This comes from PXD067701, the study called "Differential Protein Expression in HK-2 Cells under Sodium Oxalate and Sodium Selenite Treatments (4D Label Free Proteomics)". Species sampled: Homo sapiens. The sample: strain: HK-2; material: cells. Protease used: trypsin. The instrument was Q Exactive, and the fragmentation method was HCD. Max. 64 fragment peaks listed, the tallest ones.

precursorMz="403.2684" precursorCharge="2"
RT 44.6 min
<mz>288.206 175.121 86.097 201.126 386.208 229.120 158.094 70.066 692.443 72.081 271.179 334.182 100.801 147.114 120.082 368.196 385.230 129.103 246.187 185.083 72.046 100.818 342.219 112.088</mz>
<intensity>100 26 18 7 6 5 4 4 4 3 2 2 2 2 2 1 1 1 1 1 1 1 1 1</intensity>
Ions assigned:
147.114	y1 +K
692.443	y6
334.182	b3 +IGY
129.103	y1-H2O
72.081	imm(V)
86.097	imm(L/I)
ID: IGYLLVK
Posterior probability: 40%
Measured neutral mass: 804.522 Da